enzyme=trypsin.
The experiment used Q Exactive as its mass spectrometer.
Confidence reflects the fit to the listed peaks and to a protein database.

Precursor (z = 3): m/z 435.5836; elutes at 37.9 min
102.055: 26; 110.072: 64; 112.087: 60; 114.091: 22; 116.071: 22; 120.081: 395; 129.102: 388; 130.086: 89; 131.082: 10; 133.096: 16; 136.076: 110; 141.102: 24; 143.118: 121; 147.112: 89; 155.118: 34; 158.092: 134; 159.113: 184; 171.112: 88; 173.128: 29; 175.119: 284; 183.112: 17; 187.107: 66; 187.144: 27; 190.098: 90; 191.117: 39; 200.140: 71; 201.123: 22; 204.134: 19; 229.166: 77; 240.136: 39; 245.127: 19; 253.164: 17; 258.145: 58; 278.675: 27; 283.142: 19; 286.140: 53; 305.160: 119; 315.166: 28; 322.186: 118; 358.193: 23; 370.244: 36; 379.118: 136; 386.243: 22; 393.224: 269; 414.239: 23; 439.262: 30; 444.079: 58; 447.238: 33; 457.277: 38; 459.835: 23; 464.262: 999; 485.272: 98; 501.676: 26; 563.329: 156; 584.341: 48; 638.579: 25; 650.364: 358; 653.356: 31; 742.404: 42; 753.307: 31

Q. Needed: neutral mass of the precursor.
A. 1303.729 Da, obtained as 3 × (m/z − 1.00728).

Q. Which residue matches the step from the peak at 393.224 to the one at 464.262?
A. The spacing of 71.038 matches alanine (A), whose residue mass is 71.037.

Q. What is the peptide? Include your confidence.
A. VAKADVASVAAFR
Certainty: high

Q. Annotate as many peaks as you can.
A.
imm(R-NH3) 112.087
imm(F) 120.081
b3-H2O++ 141.102
a2 143.118
y1-NH3 158.092
int(SV-CO) 159.113
b2 171.112
y1 175.119
int(SV) 187.107
int(AK) 200.140
int(VAS-H2O) 240.136
int(VAS) 258.145
int(ADV) 286.140
y2-NH3 305.160
int(KAD) 315.166
y2 322.186
b4 370.244
y3 393.224
y4-NH3 447.238
a5 457.277
y4 464.262
b5 485.272
y5 563.329
b6 584.341
y6 650.364
b8 742.404